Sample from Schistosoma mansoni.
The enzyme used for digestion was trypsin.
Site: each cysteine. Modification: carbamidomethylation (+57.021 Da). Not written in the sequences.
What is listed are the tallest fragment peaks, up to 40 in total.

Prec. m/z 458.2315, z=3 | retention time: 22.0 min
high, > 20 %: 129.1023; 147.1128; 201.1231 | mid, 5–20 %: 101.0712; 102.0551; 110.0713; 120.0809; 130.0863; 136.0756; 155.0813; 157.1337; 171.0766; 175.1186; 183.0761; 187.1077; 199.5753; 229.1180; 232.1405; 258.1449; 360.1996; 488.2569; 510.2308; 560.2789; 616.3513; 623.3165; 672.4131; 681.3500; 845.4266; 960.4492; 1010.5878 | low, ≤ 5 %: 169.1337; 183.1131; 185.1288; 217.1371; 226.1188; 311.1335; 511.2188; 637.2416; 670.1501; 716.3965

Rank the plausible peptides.
- DIIADDNKQQGR (99%)

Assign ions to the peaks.
101.07 is immonium Q; 175.12 is y1; 201.12 is a2; 229.12 is b2; 232.14 is y2; 360.20 is y3; 488.26 is y4; 616.35 is y5; 845.43 is y7; 960.45 is y8

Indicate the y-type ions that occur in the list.
y1, y2, y3, y4, y5, y7 and y8.

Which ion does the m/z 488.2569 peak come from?
m/z 488.2569 = y4; the last 4 residues (QQGR), charge 1+.

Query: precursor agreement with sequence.
Error -1.2 ppm vs. calculated m/z 458.2320.